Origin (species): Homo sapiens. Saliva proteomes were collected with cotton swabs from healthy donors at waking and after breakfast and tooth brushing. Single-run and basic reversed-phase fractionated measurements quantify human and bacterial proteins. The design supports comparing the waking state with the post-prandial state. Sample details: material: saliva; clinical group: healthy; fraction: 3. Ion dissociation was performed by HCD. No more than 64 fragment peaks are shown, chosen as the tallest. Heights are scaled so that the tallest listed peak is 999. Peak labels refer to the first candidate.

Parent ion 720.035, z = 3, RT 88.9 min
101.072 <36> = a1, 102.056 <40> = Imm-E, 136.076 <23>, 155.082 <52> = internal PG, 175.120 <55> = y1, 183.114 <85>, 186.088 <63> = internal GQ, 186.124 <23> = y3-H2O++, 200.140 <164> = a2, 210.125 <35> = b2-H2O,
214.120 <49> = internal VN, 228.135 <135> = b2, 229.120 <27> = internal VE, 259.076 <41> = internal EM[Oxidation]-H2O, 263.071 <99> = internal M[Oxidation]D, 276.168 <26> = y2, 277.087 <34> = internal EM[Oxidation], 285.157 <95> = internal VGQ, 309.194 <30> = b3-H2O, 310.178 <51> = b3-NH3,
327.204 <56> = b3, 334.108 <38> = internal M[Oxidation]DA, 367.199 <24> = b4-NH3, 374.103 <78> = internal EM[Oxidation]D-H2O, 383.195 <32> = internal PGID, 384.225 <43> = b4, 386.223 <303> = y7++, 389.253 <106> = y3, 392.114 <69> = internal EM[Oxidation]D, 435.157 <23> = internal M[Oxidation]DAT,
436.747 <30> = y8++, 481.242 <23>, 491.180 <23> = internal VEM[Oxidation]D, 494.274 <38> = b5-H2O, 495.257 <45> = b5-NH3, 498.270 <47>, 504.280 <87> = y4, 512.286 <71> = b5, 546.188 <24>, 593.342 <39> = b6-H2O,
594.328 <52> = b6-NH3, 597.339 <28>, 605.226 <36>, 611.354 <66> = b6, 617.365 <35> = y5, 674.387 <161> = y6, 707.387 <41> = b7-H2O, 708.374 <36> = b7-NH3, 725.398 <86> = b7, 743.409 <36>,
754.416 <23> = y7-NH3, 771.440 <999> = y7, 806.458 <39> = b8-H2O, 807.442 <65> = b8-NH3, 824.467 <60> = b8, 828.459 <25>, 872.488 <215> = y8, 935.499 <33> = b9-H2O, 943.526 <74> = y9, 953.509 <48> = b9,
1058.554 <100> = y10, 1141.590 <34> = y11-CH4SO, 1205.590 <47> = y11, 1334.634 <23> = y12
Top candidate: QVVGQVNVEM[Oxidation]DATPGIDLTR
Match confidence: almost certain
Modified residues: oxidation on M10; Formula: C90H152N26O33S; Calculated mass: 2157.0736 Da; Intensity explained: 93%; Measured neutral mass: 2157.083 Da; Residues whose order the peaks leave open: Q1-V2